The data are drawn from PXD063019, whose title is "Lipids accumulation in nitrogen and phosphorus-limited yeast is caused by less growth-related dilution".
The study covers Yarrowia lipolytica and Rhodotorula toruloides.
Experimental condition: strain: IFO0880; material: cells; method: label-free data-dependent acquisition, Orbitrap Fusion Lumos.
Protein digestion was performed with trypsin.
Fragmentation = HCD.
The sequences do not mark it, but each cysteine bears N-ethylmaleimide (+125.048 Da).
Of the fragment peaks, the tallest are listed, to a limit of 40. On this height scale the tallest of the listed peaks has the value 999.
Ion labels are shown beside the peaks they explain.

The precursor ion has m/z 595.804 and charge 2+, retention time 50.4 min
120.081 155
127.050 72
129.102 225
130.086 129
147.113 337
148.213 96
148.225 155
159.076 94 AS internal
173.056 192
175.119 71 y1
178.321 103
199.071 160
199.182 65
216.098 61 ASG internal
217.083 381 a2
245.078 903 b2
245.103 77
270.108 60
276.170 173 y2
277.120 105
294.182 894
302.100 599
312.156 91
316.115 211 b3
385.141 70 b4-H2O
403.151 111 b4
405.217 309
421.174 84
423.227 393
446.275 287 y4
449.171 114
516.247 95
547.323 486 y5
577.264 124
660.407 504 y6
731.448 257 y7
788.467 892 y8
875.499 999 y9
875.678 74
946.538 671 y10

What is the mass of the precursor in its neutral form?
1189.593 Da [(m/z − 1.00728) × 2].

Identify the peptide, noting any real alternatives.
N[+0.9840]EASGALTGLTR
Reliability: 98%

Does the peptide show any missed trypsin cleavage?
The peptide contains none.

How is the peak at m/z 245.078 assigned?
The peak at m/z 245.078 comes from b2, that is, the first 2 residues (NE), charge 1+.